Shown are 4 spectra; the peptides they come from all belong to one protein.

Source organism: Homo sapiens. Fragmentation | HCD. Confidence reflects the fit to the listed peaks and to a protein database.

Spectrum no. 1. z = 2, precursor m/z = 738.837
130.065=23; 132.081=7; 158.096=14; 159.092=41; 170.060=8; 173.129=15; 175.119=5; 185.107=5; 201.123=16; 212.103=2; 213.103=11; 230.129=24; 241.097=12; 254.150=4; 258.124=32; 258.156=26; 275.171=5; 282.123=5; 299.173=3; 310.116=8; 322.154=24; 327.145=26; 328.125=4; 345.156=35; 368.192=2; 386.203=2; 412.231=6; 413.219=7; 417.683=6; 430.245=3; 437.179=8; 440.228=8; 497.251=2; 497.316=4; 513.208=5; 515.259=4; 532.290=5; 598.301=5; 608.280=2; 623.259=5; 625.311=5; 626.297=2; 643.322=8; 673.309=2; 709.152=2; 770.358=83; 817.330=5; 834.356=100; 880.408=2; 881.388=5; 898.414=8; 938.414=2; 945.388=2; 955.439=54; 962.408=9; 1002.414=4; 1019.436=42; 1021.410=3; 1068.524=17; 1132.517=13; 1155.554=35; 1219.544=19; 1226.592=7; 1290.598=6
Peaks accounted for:
175.119	y1
322.154	y2
437.179	y3
623.259	y4
834.356	y6
417.683	y6 2+
962.408	y7
1019.436	y8
1132.517	y9
1219.544	y10
1290.598	y11
258.124	b2
345.156	b3
515.259	b5
643.322	b6
258.156	y2-CH4SO
673.309	y5-CH4SO
770.358	y6-CH4SO
817.330	y6-NH3
898.414	y7-CH4SO
945.388	y7-NH3
955.439	y8-CH4SO
1002.414	y8-NH3
1068.524	y9-CH4SO
1155.554	y10-CH4SO
1226.592	y11-CH4SO
327.145	b3-H2O
440.228	b4-H2O
497.251	b5-H2O
625.311	b6-H2O
626.297	b6-NH3
230.129	a2
173.129	int SL-CO
201.123	int SL
212.103	int PN
299.173	int LGQ
386.203	int SLGQ
513.208	int PNWD
159.092	immonium W
Peptide call: WASLGQPNWDM(+15.99)R
Reliability: 0.99

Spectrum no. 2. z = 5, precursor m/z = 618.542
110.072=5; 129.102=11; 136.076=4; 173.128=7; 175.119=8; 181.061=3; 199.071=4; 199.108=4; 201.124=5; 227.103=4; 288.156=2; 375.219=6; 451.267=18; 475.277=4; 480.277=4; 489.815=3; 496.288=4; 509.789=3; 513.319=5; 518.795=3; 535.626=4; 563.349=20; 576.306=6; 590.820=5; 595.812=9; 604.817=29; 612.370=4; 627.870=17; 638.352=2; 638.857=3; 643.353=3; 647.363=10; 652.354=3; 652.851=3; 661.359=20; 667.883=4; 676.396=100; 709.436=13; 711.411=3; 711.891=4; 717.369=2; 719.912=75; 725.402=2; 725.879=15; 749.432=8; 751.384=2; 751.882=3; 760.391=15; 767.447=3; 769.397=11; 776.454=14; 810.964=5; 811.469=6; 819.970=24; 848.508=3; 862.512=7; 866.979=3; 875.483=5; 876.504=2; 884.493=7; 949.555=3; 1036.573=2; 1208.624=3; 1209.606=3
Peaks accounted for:
175.119	y1
513.319	y4
709.436	y6
489.815	y8 2+
563.349	y9 2+
627.870	y10 2+
676.396	y11 2+
451.267	y11 3+
719.912	y12 2+
480.277	y12 3+
776.454	y13 2+
819.970	y14 2+
884.493	y15 2+
612.370	b5
749.432	b6
375.219	b6 2+
862.512	b7
949.555	b8
475.277	b8 2+
1036.573	b9
518.795	b9 2+
576.306	b10 2+
1208.624	b11
604.817	b11 2+
661.359	b12 2+
725.879	b13 2+
769.397	b14 2+
496.288	y4-NH3
848.508	y7-NH3
667.883	y11-NH3 2+
767.447	y13-H2O 2+
810.964	y14-H2O 2+
875.483	y15-H2O 2+
509.789	b9-H2O 2+
595.812	b11-H2O 2+
652.354	b12-H2O 2+
652.851	b12-NH3 2+
717.369	b13-NH3 2+
760.391	b14-H2O 2+
173.128	int LS-CO
199.108	int PE-CO
201.124	int LS
227.103	int PE
288.156	int LSS
643.353	int PEFLR
110.072	immonium H
811.469	y14-H2O 2+ 13C
Peptide call: KLQELHLSSN(+0.98)GLESLSPEFLRPVPQLR
Reliability: 0.99

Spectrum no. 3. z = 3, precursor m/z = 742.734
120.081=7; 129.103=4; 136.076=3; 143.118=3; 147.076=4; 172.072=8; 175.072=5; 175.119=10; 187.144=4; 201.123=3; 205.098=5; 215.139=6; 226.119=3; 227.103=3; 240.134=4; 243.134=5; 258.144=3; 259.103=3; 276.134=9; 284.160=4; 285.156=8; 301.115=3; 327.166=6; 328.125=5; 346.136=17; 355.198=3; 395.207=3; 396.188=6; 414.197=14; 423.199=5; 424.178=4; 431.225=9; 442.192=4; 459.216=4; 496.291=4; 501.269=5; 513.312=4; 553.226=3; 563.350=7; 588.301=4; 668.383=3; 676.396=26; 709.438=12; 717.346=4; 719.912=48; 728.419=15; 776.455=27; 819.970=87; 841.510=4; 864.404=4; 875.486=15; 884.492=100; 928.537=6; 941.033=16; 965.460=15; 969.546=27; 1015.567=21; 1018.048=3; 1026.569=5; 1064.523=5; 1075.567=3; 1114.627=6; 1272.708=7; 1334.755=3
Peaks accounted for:
175.119	y1
513.312	y4
709.438	y6
563.350	y9 2+
676.396	y11 2+
719.912	y12 2+
776.455	y13 2+
819.970	y14 2+
884.492	y15 2+
941.033	y16 2+
969.546	y17 2+
1026.569	y18 2+
175.072	b2
346.136	b4
459.216	b5
496.291	y4-NH3
1334.755	y11-NH3
875.486	y15-H2O 2+
328.125	b4-H2O
442.192	b5-NH3
147.076	a2
431.225	a5
172.072	int NG
201.123	int SL
215.139	int LE-CO
226.119	int PQ
227.103	int PE
243.134	int LE
259.103	int SNG
285.156	int NGL
414.197	int NGLE
120.081	immonium F
Peptide call: SSNGLESLSPEFLRPVPQLR
Reliability: 0.99

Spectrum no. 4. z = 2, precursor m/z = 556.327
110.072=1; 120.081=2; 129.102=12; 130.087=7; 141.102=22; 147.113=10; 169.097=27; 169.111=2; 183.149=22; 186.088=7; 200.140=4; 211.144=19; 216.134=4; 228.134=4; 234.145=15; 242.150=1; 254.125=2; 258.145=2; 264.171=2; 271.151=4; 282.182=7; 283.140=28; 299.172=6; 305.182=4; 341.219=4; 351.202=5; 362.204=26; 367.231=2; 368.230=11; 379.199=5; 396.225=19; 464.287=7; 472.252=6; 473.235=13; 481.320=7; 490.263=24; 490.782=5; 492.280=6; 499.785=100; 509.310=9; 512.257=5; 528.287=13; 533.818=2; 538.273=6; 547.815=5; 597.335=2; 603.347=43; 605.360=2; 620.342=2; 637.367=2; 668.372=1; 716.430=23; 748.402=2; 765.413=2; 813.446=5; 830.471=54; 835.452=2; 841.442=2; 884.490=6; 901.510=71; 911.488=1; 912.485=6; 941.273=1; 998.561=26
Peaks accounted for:
147.113	y1
234.145	y2
305.182	y3
362.204	y4
490.263	y5
603.347	y6
716.430	y7
830.471	y8
901.510	y9
998.561	y10
499.785	y10 2+
211.144	b2
282.182	b3
396.225	b4
509.310	b5
129.102	y1-H2O
130.087	y1-NH3
216.134	y2-H2O
472.252	y5-H2O
473.235	y5-NH3
813.446	y8-NH3
884.490	y9-NH3
490.782	y10-H2O 2+
264.171	b3-H2O
379.199	b4-NH3
492.280	b5-NH3
605.360	b6-NH3
183.149	a2
368.230	a4
547.815	precursor-NH3 2+
141.102	int PA-CO
169.097	int PA
186.088	int AN
200.140	int NL-CO
228.134	int NL
242.150	int LQ
283.140	int PAN
299.172	int ANL
341.219	int NLL
637.367	int PANLLQ
Peptide call: LPANLLQGASK
Reliability: 0.99

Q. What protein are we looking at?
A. Leucine-rich alpha-2-glycoprotein (LRG1, P02750).

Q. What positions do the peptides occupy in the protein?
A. LPANLLQGASK (83-93), KLQELHLSSNGLESLSPEFLRPVPQLR (93-119), SSNGLESLSPEFLRPVPQLR (100-119), WASLGQPNWDMR (280-291).

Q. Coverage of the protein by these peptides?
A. Of the 347 residues in the protein, the peptides cover 49, or 14%.